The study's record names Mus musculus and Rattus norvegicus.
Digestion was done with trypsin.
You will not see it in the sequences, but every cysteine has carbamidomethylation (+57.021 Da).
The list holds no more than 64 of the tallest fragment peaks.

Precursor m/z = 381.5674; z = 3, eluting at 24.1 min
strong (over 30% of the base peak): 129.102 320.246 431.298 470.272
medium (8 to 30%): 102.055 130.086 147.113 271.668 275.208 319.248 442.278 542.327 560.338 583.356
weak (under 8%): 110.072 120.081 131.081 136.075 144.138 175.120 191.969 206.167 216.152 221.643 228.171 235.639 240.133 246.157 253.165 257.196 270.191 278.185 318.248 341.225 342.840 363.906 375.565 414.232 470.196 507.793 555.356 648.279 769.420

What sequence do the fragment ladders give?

Precursor: m/z 381.5674; charge: 3+; neutral mass: 1141.680 Da.

y ladder from the C-terminus, baseline water + proton = 19.018:
y1 147.113: +128.095 = K
y2 275.208: +128.095 = K
y? 431.298: +156.090 = a gap that could be R, or G + V
y? 560.338: +129.040 = E
Whole peptide (MH+) minus the last y ion: 582.35 = a gap, left open

The b ions, taken from the N-terminus, build up from a proton (1.007):
b2 270.191: +269.184 = a gap that could be L/I + R
b3 341.225: +71.034 = A
b4 470.272: +129.047 = E
b5 583.356: +113.084 = L/I
b? 769.420: +186.064 = a gap that could be W, or A + D, or E + G
What is left from the last b ion to MH+ less water: 355.26 = a gap, left open

Between the cleavages of b 769.420 and y 431.298, by the precursor mass: 57.02 = G
Between the cleavages of b 769.420 and y 275.208, by the precursor mass: 99.07 = V

The steps fix <269.184>AELEGVKK, where a mass stands for residues that they leave open. L = Leu or Ile.

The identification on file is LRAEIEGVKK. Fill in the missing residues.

The gap of 269.184 is LR, calculated 269.185.
Its calculated mass is 1141.682 Da, and the precursor gives 1141.680.

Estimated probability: 99%
Fragment assignments: 470.272 [b4], 129.102 [y1-H2O], 431.298 [y4], 583.356 [b5], 102.055 [Imm-E], 442.278 [a4], 542.327 [y5-H2O], 275.208 [y2], 560.338 [y5], 271.668 [y5-H2O^2], 147.113 [y1], 130.086 [y1-NH3], 257.196 [y2-H2O], 253.165 [b2-NH3], 216.152 [y4^2], 228.171 [int(VK)], 769.420 [b7], 270.191 [b2], 375.565 [precursor-H2O^3], 341.225 [b3], 414.232 [int(EGVK)], 235.639 [b4^2]